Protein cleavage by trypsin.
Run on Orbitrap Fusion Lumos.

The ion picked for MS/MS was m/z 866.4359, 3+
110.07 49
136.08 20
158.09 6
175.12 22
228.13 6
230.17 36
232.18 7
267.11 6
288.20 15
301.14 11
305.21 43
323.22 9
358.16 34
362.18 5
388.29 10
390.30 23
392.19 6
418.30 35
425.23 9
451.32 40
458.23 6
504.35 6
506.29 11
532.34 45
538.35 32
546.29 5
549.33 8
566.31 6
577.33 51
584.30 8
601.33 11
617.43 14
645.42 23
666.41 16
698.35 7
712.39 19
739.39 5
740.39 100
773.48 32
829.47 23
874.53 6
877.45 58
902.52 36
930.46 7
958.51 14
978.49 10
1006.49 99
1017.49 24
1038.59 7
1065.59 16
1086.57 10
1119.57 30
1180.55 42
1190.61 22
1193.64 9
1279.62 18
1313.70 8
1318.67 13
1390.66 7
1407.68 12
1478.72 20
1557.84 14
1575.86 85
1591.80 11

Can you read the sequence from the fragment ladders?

The precursor's neutral mass is 2596.286 Da, given m/z 866.4359 and charge 3+.

y ladder (C-terminus first), start = water + proton (19.018):
y1 175.12: +156.10 = R
y2 288.20: +113.08 = L/I
y(n) 601.33: +313.13 = a stretch of undetermined residues
y(n) 930.46: +329.13 = a stretch of undetermined residues
y(n) 1017.49: +87.03 = S
y(n) 1180.55: +163.06 = Y
y(n) 1279.62: +99.07 = V
y(n) 1407.68: +128.06 = Q
y(n) 1478.72: +71.04 = A
y(n) 1591.80: +113.08 = L/I
Subtract the last y ion from the whole peptide (MH+): 1005.49 = a stretch of undetermined residues

With a proton (1.007) as the starting point, the b ladder from the N-terminus reads:
b2 506.29: +505.28 = possibly N + S, after taking off the terminal +304.21
b3 577.33: +71.04 = A
b4 740.39: +163.06 = Y
b5 877.45: +137.06 = H
b6 1006.49: +129.04 = E
b7 1119.57: +113.08 = L/I
b8 1190.61: +71.04 = A
b9 1318.67: +128.06 = Q

Together the steps give (505.28 Da)AYHELAQVYS(329.13 Da)(313.13 Da)LR, with each open stretch written as its mass. Read L as L or I.

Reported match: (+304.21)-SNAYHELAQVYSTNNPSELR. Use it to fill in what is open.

(+304.21)-SN weighs 505.282, for the gap of 505.28.
TNN weighs 329.134, for the gap of 329.13.
PSE weighs 313.127, for the gap of 313.13.
The peptide's calculated mass is 2596.284 Da.

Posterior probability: 99%
Interpreted peaks: 110.07 [H immonium], 136.08 [Y immonium], 158.09 [y_1-17], 175.12 [y_1], 228.13 [internal QV], 267.11 [internal HE], 288.20 [y_2], 305.21 [cleaved tag], 506.29 [b_2], 549.33 [a_3], 577.33 [b_3], 584.30 [y_5-17], 601.33 [y_5], 698.35 [y_6-17], 712.39 [a_4], 740.39 [b_4], 877.45 [b_5], 930.46 [y_8], 978.49 [a_6], 1006.49 [b_6], 1017.49 [y_9], 1119.57 [b_7], 1180.55 [y_10], 1190.61 [b_8], 1279.62 [y_11], 1318.67 [b_9], 1390.66 [y_12-17], 1407.68 [y_12], 1478.72 [y_13], 1591.80 [y_14]